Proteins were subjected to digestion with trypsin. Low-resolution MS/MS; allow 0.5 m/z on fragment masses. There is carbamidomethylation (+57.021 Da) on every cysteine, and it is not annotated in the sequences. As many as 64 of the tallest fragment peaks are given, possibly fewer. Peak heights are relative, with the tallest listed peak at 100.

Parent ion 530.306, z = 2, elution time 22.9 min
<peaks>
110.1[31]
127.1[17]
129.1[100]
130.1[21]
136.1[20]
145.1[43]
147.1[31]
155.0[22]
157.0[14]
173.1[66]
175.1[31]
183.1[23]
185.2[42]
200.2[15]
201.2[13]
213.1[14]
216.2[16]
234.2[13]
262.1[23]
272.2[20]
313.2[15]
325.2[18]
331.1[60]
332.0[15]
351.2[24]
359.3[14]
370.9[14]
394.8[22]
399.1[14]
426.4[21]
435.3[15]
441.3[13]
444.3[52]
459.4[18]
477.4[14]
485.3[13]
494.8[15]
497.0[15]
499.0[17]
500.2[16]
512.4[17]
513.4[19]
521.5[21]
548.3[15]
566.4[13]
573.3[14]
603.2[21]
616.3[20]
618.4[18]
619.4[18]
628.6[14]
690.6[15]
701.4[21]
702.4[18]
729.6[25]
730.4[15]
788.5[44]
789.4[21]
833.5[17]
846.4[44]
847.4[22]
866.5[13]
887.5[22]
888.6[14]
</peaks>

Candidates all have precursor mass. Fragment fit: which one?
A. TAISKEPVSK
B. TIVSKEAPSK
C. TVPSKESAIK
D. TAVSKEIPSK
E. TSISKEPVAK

Answer: D
A count of matched b and y ions gives 5 for A, 4 for B, 5 for C, 15 for D and 2 for E.

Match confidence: 0.99
Assignments: 147.1 is y1+ | 234.2 is y2+ | 331.1 is y3+ | 444.3 is y4+ | 573.3 is y5+ | 701.4 is y6+ | 351.2 is y6++ | 788.5 is y7+ | 394.8 is y7++ | 887.5 is y8+ | 173.1 is b2+ | 272.2 is b3+ | 359.3 is b4+ | 616.3 is b6+ | 129.1 is y1-H2O+ | 216.2 is y2-H2O+ | 313.2 is y3-H2O+ | 155.0 is b2-H2O+ | 145.1 is a2+ | 521.5 is p-H2O++ | 789.4 is y7+ isotope | 888.6 is y8+ isotope